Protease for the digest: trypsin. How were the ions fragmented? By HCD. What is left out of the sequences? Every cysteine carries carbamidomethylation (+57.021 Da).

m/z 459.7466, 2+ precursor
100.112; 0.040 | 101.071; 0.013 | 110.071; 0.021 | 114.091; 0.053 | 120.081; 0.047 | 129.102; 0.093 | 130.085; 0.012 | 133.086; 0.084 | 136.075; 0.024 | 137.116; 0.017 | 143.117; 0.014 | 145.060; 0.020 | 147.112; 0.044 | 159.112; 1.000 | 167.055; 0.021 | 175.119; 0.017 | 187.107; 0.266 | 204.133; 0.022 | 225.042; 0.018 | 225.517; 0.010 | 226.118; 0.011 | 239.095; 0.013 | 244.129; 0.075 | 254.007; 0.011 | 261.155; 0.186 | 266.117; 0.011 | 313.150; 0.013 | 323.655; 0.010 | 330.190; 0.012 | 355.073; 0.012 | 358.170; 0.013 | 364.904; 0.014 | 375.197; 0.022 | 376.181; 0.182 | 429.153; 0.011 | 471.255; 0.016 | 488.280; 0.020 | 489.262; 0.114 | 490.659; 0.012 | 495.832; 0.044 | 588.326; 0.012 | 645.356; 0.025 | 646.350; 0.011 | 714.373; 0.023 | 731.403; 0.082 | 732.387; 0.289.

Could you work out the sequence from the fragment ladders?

The 2+ precursor ion, m/z 459.7466, has neutral mass 917.479 Da.

y fragments, read from the C-terminus, starting with one water and one proton (19.018):
y1 147.112: +128.094 = K
y2 204.133: +57.021 = G
y3 261.155: +57.022 = G
y4 376.181: +115.026 = tentatively D
y5 489.262: +113.081 = L/I
y 645.356: +156.094 = maybe R, or G + V; order not shown
y 732.387: +87.031 = S
Beyond the last y ion, up to the whole peptide (MH+): 186.10 = maybe W, or S + V; order not shown

What the steps support is (186.10 Da)S(156.094 Da)L(115.026 Da)GGK; they leave the rest open. Each L may be isoleucine.

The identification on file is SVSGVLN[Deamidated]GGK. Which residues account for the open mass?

- SV: calculated 186.100, observed 186.10
- GV: calculated 156.090, observed 156.094
- N[Deamidated]: calculated 115.027, observed 115.026
Whole peptide: calculated 917.482 Da, measured 917.479.

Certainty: 0.99
Ion assignments:
- y1-18, 129.102
- y1-17, 130.085
- int(SG), 145.060
- y1, 147.112
- a2, 159.112
- b2, 187.107
- y2, 204.133
- y3-17, 244.129
- y3, 261.155
- b4-18, 313.150
- y4-18, 358.170
- y4, 376.181
- y5, 489.262
- y7, 645.356
- y8-18, 714.373
- y8, 732.387